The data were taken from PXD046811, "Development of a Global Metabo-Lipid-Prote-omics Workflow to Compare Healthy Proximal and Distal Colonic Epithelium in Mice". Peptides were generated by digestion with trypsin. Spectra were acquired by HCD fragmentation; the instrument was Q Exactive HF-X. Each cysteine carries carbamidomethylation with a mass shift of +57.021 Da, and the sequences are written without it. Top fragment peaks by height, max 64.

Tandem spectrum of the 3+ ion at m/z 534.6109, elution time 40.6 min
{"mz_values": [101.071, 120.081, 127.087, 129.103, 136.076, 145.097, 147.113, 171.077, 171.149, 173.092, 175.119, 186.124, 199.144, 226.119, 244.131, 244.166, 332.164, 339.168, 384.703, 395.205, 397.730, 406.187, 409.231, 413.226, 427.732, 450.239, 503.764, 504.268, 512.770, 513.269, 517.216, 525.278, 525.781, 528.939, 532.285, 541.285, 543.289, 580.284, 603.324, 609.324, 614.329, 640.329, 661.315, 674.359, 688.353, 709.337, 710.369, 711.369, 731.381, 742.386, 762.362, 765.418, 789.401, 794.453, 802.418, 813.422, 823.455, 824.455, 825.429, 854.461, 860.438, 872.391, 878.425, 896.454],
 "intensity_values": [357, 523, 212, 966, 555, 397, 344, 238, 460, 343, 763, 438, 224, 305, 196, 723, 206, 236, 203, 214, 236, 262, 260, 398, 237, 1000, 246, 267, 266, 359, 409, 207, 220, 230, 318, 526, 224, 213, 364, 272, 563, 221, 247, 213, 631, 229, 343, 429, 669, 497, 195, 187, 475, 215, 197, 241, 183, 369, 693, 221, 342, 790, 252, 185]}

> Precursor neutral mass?
1600.811 Da, found by subtracting 1.00728 from the m/z and multiplying the difference by 3.

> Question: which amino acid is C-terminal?
R, arginine.

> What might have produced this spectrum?
* GRLESAQATFQTHR (confident)

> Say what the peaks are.
101.07 [Imm-Q], 120.08 [Imm-F], 175.12 [y1], 395.21 [y6 2+], 413.23 [y3], 525.28 [b5-H2O], 528.94 [p-NH3 3+], 541.29 [y4], 543.29 [b5], 614.33 [b6], 688.35 [y5], 742.39 [b7], 789.40 [y6], 813.42 [b8], 860.44 [y7], 896.45 [b9-H2O]